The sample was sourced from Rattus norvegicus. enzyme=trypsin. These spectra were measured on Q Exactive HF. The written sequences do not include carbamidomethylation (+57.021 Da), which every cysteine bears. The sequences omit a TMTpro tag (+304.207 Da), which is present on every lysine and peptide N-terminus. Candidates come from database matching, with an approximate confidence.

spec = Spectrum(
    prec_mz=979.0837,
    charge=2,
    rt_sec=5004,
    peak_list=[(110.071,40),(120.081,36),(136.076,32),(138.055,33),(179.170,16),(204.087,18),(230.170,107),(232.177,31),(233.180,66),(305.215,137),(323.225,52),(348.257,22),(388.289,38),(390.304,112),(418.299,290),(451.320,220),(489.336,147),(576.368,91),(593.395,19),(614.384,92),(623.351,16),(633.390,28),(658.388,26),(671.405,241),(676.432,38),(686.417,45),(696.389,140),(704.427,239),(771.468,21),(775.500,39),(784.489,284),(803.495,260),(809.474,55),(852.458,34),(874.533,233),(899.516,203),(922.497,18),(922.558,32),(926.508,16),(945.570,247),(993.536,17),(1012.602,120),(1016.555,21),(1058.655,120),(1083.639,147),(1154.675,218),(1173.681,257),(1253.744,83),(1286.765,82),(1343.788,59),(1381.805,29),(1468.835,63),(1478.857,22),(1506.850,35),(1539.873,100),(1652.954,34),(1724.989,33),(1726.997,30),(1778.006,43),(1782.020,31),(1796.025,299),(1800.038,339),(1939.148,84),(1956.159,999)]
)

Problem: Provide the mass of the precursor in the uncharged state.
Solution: Applying (m/z − 1.00728) × 2 yields 1956.153 Da.

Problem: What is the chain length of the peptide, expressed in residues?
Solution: It has 13 residues.

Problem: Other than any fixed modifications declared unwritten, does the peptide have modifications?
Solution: None.

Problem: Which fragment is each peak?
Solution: y1+ +K (451.32); y2+ +Y (614.38); y3+ +G (671.41); y4+ +L (784.49); y5+ +D (899.52); y6+ +L (1012.60); y7+ +A (1083.64); y8+ +A (1154.68); y9+ +V (1253.74); y10+ +Q (1381.81); y11+ +S (1468.84); y12+ +A (1539.87); b1+ +I (418.30); b2+ +A (489.34); b3+ +S (576.37); b4+ +Q (704.43); b5+ +V (803.50); b6+ +A (874.53); b7+ +A (945.57); b8+ +L (1058.66); b9+ +D (1173.68); b10+ +L (1286.77); b11+ +G (1343.79); b12+ +Y (1506.85); b4-H2O+ (686.42); a1+ (390.30); a4+ (676.43); a5+ (775.50); a12+ (1478.86); imm Y (136.08); tag ion (305.22)

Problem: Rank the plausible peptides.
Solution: IASQVAALDLGYK, probability 99%

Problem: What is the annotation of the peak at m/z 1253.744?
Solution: The peak at m/z 1253.744 comes from y9+, that is, the last 9 residues (VAALDLGYK), charge 1+.

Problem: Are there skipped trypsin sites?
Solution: No site was missed.

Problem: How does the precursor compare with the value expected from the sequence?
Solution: Computed m/z 979.0843, giving -0.6 ppm error.

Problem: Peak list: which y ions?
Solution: y1, y2, y3, y4, y5, y6, y7, y8, y9, y10, y11 and y12.